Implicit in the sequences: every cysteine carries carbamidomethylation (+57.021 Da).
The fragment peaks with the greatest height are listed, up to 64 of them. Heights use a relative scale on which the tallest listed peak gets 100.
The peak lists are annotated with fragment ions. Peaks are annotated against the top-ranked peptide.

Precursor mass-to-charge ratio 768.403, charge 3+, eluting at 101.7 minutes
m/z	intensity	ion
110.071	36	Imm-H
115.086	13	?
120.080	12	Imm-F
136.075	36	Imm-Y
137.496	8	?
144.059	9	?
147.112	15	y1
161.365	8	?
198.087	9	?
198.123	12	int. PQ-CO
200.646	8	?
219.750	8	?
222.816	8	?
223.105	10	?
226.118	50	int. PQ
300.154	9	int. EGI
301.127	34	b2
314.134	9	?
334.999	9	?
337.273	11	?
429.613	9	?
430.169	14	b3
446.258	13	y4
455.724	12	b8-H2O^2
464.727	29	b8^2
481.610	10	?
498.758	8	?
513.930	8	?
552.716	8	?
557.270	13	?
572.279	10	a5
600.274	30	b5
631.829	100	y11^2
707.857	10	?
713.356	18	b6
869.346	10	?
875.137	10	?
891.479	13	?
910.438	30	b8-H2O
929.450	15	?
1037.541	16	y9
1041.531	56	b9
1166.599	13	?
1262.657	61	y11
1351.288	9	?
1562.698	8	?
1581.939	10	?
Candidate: YHEGIINTLPQFTTEIEGLK
Est. probability: 90%
Modifications: none | Molecular formula: C105H163N25O33 | Theoretical neutral mass: 2302.1845 Da | Explained intensity: 69% | Cleavages seen: 9 of 19 | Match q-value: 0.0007

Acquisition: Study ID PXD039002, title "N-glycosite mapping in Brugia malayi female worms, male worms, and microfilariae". Taxon: Brugia malayi. Sample conditions: material: whole worms; time: adult female; treatment: PNGase F deglycosylation in 18O water; extract: total tryptic peptides (no enrichment). Digested with trypsin. Instrument: Q Exactive; fragmentation: HCD.